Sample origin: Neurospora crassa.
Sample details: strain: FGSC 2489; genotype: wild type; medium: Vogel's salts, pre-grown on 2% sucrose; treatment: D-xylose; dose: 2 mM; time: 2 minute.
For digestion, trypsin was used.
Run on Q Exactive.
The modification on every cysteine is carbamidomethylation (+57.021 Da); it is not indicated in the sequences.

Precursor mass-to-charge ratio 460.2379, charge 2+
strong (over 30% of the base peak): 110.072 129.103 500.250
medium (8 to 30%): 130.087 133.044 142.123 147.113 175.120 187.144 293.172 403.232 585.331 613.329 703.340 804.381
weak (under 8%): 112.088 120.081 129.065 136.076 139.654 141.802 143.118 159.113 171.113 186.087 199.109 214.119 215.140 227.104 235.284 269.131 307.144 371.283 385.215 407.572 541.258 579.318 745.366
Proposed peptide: LDRDLCK
P(correct): 90%
PTMs: only the fixed ones
Formula: C37H66N12O13S
Precursor error: +2.1 ppm
Explained intensity: 45%
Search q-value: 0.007
Protein's organism: Neurospora crassa
Precursor neutral mass: 918.461 Da
Peak identities:
| m/z | ion |
|---|---|
| 147.113 | y1 +K |
| 307.144 | y2 +C |
| 385.215 | b3 +LDR |
| 500.250 | b4 +D |
| 613.329 | b5 +L |
| 129.103 | y1-18 |
| 130.087 | y1-17 |
| 112.088 | immonium R-17 |
| 133.044 | immonium C(cam) |